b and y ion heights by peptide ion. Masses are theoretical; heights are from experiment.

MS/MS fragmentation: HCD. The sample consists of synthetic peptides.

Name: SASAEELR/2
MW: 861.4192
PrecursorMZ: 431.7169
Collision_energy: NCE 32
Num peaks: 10
159.076 49 b2
175.119 14 y1
246.108 6 b3
288.203 25 y2
309.166 1 y5^2+
417.246 18 y3
546.288 40 y4
617.325 31 y5
704.357 100 y6
775.394 4 y7

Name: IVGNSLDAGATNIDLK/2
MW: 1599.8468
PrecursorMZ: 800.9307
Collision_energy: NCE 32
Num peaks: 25
147.113 20 y1
213.160 67 b2
260.197 39 y2
270.181 19 b3
375.224 42 y3
384.224 9 b4
471.256 13 b5
488.308 17 y4
584.340 2 b6
602.351 24 y5
699.367 4 b7
703.398 38 y6
744.389 2 y15^2+
774.436 20 y7
831.457 83 y8
902.494 72 y9
999.511 7 b11
1017.521 100 y10
1113.553 3 b12
1130.605 35 y11
1217.637 27 y12
1331.680 7 y13
1341.664 1 b14
1388.702 52 y14
1487.770 2 y15

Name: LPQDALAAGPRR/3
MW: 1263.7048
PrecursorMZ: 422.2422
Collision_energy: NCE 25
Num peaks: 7
211.144 9 b2
314.188 4 y6^2+
370.730 4 y7^2+
406.248 26 y8^2+
463.762 61 y9^2+
527.791 100 y10^2+
576.318 96 y11^2+

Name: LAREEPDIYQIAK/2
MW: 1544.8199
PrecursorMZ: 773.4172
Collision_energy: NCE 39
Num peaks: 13
147.113 18 y1
185.128 3 b2
218.150 19 y2
331.234 5 y3
341.230 4 b3
406.201 6 b7^2+
462.743 3 b8^2+
470.272 3 b4
599.315 17 b5
811.394 100 b7
924.479 30 b8
1087.542 15 b9
1215.600 11 b10

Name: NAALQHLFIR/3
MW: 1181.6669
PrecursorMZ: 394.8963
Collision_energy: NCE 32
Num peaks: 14
175.119 43 y1
186.087 16 b2
257.124 4 b3
288.203 34 y2
343.211 53 y5^2+
407.240 8 y6^2+
435.271 100 y3
463.782 18 y7^2+
499.301 12 y8^2+
534.819 4 y9^2+
548.355 94 y4
685.414 76 y5
813.473 25 y6
926.557 5 y7

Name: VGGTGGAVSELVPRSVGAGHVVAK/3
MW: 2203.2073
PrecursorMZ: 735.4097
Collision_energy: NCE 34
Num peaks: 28
147.113 24 y1
157.097 37 b2
214.119 34 b3
218.150 28 y2
315.166 13 b4
317.218 55 y3
372.188 4 b5
416.287 21 y4
500.246 12 b7
589.344 35 y12^2+
599.315 3 b8
638.878 17 y13^2+
759.941 22 y15^2+
803.457 100 y16^2+
852.991 59 y17^2+
888.510 27 y18^2+
894.971 13 b20^2+
917.021 40 y19^2+
928.473 3 b11
944.505 8 b21^2+
945.531 70 y20^2+
996.055 7 y21^2+
1024.566 12 y22^2+
1053.077 27 y23^2+
1177.680 33 y12
1276.748 5 y13
1280.696 4 b14
1605.907 5 y16

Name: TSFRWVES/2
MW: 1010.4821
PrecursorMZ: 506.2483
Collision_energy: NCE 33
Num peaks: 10
106.050 54 y1
189.087 45 b2
235.092 11 y2
492.257 45 b4
676.341 28 y5
678.336 63 b5
777.404 94 b6
823.410 100 y6
906.447 49 b7
910.442 37 y7

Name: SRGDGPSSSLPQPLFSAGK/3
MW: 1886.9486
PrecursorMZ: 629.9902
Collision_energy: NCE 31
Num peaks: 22
147.113 3 y1
204.134 3 y2
275.171 3 y3
285.635 5 b6^2+
329.151 14 b7^2+
360.208 5 y7^2+
362.203 9 y4
372.667 2 b8^2+
416.189 11 b4
472.764 31 y9^2+
473.210 4 b5
509.272 12 y5
529.306 1 y10^2+
622.356 3 y6
657.295 7 b7
719.409 100 y7
744.327 5 b8
831.359 43 b9
847.467 4 y8
944.520 92 y9
1057.604 1 y10
1169.555 3 b12

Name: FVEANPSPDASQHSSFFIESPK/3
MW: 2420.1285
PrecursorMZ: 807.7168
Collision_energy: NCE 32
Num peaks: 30
147.113 18 y1
244.166 63 y2
247.144 94 b2
331.198 45 y3
376.187 43 b3
447.224 18 b4
460.240 19 y4
561.267 9 b5
573.324 12 y5
589.796 6 y10^2+
697.341 6 y12^2+
720.393 11 y6
732.859 19 y13^2+
790.373 11 y14^2+
838.899 100 y15^2+
867.461 5 y7
882.415 29 y16^2+
930.942 91 y17^2+
954.493 12 y8
957.431 3 b9
987.963 12 y18^2+
1041.525 26 y9
1088.003 10 y20^2+
1178.584 25 y10
1306.643 6 y11
1393.675 12 y12
1464.712 9 y13
1579.739 2 y14
1676.792 11 y15
1763.823 3 y16

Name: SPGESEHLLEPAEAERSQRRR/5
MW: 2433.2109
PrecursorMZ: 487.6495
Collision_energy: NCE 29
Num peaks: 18
175.119 16 y1
185.092 21 b2
242.114 3 b3
286.842 5 y6^3+
353.536 21 y8^3+
362.648 11 b7^2+
371.156 3 b4
452.580 76 y11^3+
495.594 37 y12^3+
533.289 100 y13^3+
570.983 55 y14^3+
616.670 16 y15^3+
659.684 5 y16^3+
678.366 11 y11^2+
688.695 13 y17^3+
724.290 5 b7
750.716 5 y19^3+
799.430 3 y13^2+

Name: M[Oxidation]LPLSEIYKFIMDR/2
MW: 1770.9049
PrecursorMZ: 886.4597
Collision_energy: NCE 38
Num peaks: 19
175.119 100 y1
261.127 32 b2
290.146 12 y2
358.180 25 b3
421.186 20 y3
534.270 29 y4
543.294 4 y8^2+
607.816 4 y9^2+
651.332 15 y10^2+
681.339 53 y5
707.874 9 y11^2+
756.400 28 y12^2+
809.434 55 y6
972.497 99 y7
1085.581 57 y8
1214.624 29 y9
1301.656 83 y10
1414.740 28 y11
1511.793 88 y12

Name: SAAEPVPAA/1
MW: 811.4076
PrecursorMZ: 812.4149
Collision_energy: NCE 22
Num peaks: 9
258.145 24 y3
359.156 13 b4
454.266 40 y5
456.209 6 b5
555.277 100 b6
583.309 4 y6
652.330 2 b7
654.346 2 y7
723.367 11 b8